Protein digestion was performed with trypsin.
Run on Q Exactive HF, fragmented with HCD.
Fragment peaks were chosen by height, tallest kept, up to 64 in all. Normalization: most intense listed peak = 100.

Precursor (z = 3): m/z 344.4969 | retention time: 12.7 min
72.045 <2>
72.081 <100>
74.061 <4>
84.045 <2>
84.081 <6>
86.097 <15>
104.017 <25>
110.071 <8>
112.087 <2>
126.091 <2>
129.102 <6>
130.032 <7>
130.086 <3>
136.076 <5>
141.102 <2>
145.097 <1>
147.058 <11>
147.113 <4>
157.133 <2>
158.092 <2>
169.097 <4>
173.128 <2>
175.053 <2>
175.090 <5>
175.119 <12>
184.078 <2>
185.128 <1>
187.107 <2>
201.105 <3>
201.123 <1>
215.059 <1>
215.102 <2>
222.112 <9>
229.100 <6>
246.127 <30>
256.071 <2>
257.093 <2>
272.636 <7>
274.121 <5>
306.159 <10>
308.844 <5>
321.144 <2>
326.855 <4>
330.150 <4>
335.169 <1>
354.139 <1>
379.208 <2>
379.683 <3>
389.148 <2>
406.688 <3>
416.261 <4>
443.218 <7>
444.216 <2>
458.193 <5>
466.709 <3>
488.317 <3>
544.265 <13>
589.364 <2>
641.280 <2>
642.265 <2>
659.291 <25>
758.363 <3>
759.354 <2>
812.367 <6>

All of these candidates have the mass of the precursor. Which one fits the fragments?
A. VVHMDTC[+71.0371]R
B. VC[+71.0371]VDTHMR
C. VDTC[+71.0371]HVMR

Candidate B, VC[+71.0371]VDTHMR. Matching b and y ions: 2 for A, 12 for B and 4 for C.

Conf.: firm, 99%
Explained peaks: 175.12 y1 | 306.16 y2 | 443.22 y3 | 222.11 y3++ | 544.27 y4 | 272.64 y4++ | 659.29 y5 | 330.15 y5++ | 758.36 y6 | 379.68 y6++ | 466.71 y7++ | 274.12 b2 | 158.09 y1-NH3 | 641.28 y5-H2O | 642.27 y5-NH3 | 321.14 y5-H2O++ | 458.19 y7-NH3++ | 246.13 a2 | 187.11 VD-CO internal | 215.10 VD internal | 354.14 DTH internal | 389.15 C[+71.0371]VD internal | 72.08 immonium V | 74.06 immonium T | 110.07 immonium H | 112.09 immonium R-NH3